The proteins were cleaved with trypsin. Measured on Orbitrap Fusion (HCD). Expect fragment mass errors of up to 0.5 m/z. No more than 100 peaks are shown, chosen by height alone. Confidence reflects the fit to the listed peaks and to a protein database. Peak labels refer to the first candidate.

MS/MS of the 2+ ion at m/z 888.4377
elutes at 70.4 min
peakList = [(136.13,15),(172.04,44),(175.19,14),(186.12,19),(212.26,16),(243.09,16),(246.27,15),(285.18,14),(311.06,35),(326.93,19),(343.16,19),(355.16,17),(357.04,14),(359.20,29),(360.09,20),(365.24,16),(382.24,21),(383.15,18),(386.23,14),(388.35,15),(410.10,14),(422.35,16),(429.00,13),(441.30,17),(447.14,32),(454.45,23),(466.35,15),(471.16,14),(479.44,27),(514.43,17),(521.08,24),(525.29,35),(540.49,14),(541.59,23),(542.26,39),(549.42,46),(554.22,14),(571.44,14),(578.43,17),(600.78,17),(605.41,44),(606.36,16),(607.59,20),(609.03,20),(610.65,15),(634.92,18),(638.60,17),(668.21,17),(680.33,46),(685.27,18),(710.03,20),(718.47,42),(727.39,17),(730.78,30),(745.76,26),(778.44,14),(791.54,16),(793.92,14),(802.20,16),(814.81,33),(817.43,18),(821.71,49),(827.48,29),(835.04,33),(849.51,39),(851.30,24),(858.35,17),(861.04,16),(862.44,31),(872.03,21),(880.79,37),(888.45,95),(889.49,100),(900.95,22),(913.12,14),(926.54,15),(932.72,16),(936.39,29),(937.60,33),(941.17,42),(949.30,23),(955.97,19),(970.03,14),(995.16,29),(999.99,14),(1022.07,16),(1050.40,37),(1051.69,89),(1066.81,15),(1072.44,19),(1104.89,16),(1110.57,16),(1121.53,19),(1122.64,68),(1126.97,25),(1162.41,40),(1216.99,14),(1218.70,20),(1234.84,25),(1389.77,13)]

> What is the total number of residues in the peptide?
Number of residues: 18.

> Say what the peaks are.
175.19: y_1, 447.14: y_4, 605.41: y_6, 718.47: y_7, 849.51: y_8, 936.39: y_9, 1050.40: y_10, 1121.53: y_11, 172.04: b_2, 285.18: b_3, 471.16: b_5, 542.26: b_6, 343.16: y_3-NH3, 382.24: b_4-H2O, 525.29: b_6-NH3, 606.36: y_6 M+1

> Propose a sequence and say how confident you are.
GNLDAALANSMLSASGQR, 0.99

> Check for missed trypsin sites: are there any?
Count: 0.

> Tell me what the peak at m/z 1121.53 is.
For m/z 1121.53, the assignment is y_11: the last 11 residues (ANSMLSASGQR), charge 1+.